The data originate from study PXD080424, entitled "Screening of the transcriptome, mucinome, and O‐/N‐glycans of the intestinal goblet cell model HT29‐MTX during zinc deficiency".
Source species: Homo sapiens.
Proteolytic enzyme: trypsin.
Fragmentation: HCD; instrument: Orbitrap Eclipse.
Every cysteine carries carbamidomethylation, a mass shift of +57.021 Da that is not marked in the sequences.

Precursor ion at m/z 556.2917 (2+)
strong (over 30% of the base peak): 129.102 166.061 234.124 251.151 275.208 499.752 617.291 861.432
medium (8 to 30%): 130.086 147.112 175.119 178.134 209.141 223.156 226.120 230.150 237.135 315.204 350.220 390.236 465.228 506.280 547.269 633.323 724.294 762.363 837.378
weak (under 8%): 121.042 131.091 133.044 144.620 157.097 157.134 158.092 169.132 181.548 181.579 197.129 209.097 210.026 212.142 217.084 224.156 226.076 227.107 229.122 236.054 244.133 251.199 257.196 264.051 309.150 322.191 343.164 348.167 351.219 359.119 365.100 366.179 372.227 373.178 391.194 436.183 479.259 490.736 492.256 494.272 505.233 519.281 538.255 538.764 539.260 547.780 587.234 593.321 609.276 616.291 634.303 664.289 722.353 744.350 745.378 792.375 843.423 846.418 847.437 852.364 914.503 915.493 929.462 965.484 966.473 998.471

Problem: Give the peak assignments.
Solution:
- 147.112: y1 +K
- 275.208: y2 +K
- 390.236: y3 +D
- 519.281: y4 +E
- 633.323: y5 +N
- 762.363: y6 +E
- 861.432: y7 +V
- 499.752: y8 2+ +H
- 251.151: b2 +LH
- 350.220: b3 +V
- 479.259: b4 +E
- 722.353: b6 +NE
- 837.378: b7 +D
- 965.484: b8 +K
- 129.102: y1-H2O
- 130.086: y1-NH3
- 257.196: y2-H2O
- 372.227: y3-H2O
- 616.291: y5-NH3
- 744.350: y6-H2O
- 373.178: y6-NH3 2+
- 843.423: y7-H2O
- 490.736: y8-H2O 2+
- 223.156: a2
- 547.780: precursor-NH3 2+
- 209.141: int(HV-CO)
- 237.135: int(HV)
- 244.133: int(DK)
- 343.164: int(VEN)
- 348.167: int(HVE-H2O)
- 359.119: int(NED)
- 366.179: int(HVE)
- 131.091: y1-NH3 isotope

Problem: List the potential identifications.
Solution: LHVENEDKK (confidence 0.99)

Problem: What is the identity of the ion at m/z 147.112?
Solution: The signal at m/z 147.112 corresponds to y1, namely the last residue (K), charge 1+.

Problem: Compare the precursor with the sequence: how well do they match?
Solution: The deviation from the calculated m/z of 556.2907 is +1.7 ppm.

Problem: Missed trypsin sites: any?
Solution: n = 1; after K8.

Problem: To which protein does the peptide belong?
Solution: Coatomer subunit delta (ARCN1, P48444), residues 315 to 323.